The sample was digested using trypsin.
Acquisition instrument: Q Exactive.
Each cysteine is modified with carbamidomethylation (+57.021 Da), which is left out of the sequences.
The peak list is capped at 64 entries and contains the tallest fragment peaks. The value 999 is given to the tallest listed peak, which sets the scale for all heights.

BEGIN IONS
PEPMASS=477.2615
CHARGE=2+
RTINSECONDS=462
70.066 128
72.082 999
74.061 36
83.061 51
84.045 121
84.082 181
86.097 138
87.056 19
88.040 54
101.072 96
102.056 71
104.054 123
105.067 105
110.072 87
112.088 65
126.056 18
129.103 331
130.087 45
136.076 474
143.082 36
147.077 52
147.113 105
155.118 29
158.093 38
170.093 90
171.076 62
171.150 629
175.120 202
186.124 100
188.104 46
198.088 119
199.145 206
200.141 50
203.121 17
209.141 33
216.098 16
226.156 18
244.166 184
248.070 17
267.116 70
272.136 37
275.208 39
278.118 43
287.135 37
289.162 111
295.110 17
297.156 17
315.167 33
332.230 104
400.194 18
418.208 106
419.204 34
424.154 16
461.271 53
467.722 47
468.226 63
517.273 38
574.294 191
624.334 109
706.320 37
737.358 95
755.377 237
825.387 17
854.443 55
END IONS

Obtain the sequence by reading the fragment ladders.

Precursor m/z 477.2615, charge 2+, neutral mass 952.508 Da.

y series, C-terminal end first, starting from the mass of water plus a proton (19.018):
y1 147.113: +128.095 = K
y2 275.208: +128.095 = K
y3 332.230: +57.022 = G
y4 461.271: +129.041 = E
y5 624.334: +163.063 = Y
y6 755.377: +131.043 = M
y7 854.443: +99.066 = V
What remains between the final y ion and the whole peptide (MH+)? 99.07 = V

VVMYEGKK matches; calculated mass 952.505 Da.

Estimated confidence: 0.99
Peak assignments: 72.082 is imm V | 84.045 is imm E-18 | 84.082 is imm K-17 | 102.056 is imm E | 104.054 is imm M | 129.103 is y1-18 | 130.087 is y1-17 | 136.076 is imm Y | 147.113 is y1 | 171.150 is a2 | 186.124 is int GK | 199.145 is b2 | 267.116 is int MY-28 | 275.208 is y2 | 295.110 is int MY | 297.156 is int EGK-18 | 315.167 is int EGK | 332.230 is y3 | 424.154 is int MYE | 461.271 is y4 | 624.334 is y5 | 737.358 is y6-18 | 755.377 is y6 | 854.443 is y7